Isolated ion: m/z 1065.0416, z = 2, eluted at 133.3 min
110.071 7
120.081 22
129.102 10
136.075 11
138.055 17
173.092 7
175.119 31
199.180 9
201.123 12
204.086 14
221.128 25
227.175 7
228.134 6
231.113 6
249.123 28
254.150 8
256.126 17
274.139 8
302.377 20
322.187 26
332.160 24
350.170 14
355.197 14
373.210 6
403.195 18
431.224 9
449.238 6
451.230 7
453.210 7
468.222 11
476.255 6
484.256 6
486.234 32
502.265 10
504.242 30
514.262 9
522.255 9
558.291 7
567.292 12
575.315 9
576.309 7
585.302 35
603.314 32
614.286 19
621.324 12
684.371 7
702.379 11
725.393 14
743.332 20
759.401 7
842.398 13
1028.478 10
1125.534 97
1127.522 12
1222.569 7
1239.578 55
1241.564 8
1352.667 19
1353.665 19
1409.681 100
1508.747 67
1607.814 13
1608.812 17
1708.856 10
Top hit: TFTATVVGLNPWVEYEFR
Probability: 0.99
Elemental formula: C101H145N23O28; Calculated monoisotopic mass: 2128.0629 Da; Intensity explained: 72%; Residues whose order the peaks leave open: T1-F2
Peak assignments: imm(F) = 120.081, imm(Y) = 136.075, int TA = 173.092, y1 = 175.119, int TV = 201.123, a2 = 221.128, int LN = 228.134, b2-H2O = 231.113, b2 = 249.123, int TAT-H2O = 256.126, int TAT = 274.139, y2 = 322.187, b3-H2O = 332.160, b3 = 350.170, int TATV = 373.210, b4-H2O = 403.195, y3 = 451.230, b5-H2O = 504.242, b5 = 522.255, b6-H2O = 603.314, y4 = 614.286, b6 = 621.324, b7-H2O = 702.379, y5 = 743.332, b8-H2O = 759.401, y6 = 842.398, y7 = 1028.478, y8 = 1125.534, y9 = 1239.578, y10 = 1352.667, y10 isotope = 1353.665, y11 = 1409.681, y12 = 1508.747, y13 = 1607.814, y13 isotope = 1608.812, y14 = 1708.856

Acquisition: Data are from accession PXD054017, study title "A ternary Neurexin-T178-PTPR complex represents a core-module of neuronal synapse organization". Organisms in this study: Mus musculus and Rattus norvegicus. Experimental condition: material: brain membrane fraction; treatment: none (input membranes); method: Q Exactive HF-X, HCD top25. Cleaved with trypsin. The data were collected using HCD fragmentation.